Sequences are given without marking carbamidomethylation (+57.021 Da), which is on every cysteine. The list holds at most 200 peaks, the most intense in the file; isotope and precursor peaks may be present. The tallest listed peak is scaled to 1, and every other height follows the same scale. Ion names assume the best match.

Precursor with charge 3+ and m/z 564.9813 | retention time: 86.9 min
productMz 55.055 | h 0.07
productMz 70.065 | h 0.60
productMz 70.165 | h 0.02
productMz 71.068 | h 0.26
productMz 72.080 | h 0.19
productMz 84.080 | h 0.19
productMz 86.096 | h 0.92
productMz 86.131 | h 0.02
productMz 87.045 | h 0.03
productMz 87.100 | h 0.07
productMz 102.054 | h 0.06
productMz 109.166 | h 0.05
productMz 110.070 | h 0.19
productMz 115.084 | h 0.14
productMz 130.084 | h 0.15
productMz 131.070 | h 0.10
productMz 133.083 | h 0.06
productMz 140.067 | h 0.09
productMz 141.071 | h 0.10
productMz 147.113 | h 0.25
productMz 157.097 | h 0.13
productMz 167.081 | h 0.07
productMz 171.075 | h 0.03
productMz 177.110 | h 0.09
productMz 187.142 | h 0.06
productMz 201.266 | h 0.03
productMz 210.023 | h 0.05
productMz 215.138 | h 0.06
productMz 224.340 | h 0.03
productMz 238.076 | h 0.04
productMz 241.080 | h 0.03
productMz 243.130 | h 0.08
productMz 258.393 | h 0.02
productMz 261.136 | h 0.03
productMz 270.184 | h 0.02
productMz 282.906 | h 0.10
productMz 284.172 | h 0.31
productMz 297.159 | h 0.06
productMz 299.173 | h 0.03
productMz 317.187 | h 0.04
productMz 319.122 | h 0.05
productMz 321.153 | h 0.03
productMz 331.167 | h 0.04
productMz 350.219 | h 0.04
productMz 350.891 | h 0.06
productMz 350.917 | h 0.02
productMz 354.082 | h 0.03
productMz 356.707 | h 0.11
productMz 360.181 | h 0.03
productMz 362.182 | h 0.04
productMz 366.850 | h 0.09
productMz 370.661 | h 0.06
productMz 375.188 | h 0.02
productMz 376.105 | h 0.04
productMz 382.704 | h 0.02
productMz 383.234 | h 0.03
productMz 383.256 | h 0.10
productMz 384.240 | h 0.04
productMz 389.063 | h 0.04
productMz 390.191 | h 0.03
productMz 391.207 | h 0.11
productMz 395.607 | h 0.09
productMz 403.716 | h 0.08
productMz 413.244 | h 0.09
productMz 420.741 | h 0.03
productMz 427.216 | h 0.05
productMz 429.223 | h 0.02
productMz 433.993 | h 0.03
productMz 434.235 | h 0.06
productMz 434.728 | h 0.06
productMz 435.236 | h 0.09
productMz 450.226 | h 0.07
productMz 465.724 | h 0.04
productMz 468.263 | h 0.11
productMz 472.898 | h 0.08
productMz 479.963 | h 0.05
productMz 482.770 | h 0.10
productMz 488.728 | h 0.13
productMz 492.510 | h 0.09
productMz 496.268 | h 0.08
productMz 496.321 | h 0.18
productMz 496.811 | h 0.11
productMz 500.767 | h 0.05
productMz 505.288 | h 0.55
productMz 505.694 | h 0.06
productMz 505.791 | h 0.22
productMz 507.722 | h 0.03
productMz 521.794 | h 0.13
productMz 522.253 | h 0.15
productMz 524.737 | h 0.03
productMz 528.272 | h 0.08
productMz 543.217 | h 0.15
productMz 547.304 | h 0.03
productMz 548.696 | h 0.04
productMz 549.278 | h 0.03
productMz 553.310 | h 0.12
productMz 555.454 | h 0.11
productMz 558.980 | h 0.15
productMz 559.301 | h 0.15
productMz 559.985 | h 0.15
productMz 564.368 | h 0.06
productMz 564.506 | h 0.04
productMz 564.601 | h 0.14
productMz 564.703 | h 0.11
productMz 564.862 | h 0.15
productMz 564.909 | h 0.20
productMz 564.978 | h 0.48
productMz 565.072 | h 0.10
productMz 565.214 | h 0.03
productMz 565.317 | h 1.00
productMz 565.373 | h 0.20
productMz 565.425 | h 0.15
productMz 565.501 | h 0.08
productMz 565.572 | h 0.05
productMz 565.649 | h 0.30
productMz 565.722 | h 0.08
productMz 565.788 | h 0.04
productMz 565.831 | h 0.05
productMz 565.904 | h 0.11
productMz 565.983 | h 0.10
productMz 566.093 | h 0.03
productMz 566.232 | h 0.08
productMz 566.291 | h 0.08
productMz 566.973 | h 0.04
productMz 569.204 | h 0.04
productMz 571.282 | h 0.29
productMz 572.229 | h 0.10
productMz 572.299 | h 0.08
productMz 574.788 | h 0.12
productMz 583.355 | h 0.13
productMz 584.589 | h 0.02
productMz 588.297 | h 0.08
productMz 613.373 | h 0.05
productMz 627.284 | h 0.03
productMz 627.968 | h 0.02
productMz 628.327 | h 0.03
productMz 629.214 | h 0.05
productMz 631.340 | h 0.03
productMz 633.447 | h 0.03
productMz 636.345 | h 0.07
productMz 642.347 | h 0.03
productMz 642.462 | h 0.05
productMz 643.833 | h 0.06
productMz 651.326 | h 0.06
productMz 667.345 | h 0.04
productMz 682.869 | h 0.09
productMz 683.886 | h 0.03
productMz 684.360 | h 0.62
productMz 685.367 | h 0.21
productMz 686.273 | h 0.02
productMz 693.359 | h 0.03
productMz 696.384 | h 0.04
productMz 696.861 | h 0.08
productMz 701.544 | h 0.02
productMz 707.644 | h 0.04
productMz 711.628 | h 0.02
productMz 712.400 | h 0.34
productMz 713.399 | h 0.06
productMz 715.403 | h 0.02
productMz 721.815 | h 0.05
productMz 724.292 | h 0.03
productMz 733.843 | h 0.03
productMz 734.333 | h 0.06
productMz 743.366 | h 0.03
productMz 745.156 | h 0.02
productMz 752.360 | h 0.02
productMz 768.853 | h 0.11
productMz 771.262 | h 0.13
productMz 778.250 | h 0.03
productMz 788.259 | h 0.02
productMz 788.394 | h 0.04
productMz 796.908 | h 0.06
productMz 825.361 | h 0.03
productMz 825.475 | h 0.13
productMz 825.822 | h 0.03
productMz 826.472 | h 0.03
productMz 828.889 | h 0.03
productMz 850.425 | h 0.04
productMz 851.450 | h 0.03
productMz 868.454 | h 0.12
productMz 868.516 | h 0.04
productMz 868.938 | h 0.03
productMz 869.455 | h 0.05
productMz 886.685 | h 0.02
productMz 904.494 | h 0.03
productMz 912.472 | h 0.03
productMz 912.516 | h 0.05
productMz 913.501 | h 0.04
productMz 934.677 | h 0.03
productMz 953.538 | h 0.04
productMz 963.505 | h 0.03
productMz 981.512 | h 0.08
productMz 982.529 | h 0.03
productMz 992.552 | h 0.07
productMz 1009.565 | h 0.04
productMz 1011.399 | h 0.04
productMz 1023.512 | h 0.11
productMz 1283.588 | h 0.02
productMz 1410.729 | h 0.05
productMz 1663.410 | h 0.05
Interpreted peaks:
147.113: y(1) +K
284.172: y(2) +H
383.234: y(3) +V
496.321: y(4) +L
583.355: y(5) +S
712.400: y(6) +E
356.707: y(6)++
825.475: y(7) +L
413.244: y(7)++
912.516: y(8) +S
1009.565: y(9) +P
505.288: y(9)++
157.097: b(1) +(carb)-L
571.282: b(4) +REE
684.360: b(5) +L
391.207: b(6)++ +P
868.454: b(7) +S
434.728: b(7)++
130.084: y(1)-NH3
992.552: y(9)-NH3
553.310: y(10)-NH3++
667.345: b(5)-NH3
382.704: b(6)-NH3++
850.425: b(7)-H2O
963.505: b(8)-H2O
696.384: b(12)-H2O++
696.861: b(12)-NH3++
558.980: precursor-H2O+++
559.301: precursor-NH3+++
564.978: precursor+++
350.219: internal-LVH
427.216: internal-ELPS
528.272: internal-REEL
70.065: imm. P
72.080: imm. V
84.080: imm. K-NH3
86.096: imm. L/I
102.054: imm. E
110.070: imm. H
87.100: imm. L/I iso1
505.791: y(9)++ iso1
685.367: b(5) iso1
713.399: y(6) iso1
826.472: y(7) iso1
869.455: b(7) iso1
Matches: {"(carb)-LREELPSLESLVHK": 0.85}
Mods: carbamylation on the N-terminus; Molecular formula: C74H125N21O24; Mass error: +0.8 ppm; Matched intensity: 43%; Backbone bonds with an ion: 11 of 13; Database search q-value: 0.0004

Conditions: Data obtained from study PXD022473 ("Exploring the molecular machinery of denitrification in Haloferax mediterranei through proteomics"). The material is from Haloferax mediterranei ATCC 33500. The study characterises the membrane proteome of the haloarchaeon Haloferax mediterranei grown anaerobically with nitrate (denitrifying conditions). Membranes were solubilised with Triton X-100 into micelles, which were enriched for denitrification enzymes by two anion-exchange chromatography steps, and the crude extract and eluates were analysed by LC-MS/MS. Sample conditions: strain: R-4 (ATCC 33500); material: membrane fraction (detergent micelles); genotype: wild type; treatment: anaerobic with 50 mM nitrate (denitrifying); time: 6 days anaerobic incubation; medium: 20% salt water with 0.5% yeast extract; extract: Triton X-100 solubilised membrane proteins; method: reversed-phase peptide LC, positive ESI QTOF, Auto MS/MS. Proteolytic enzyme: trypsin. The spectra were recorded with CID fragmentation.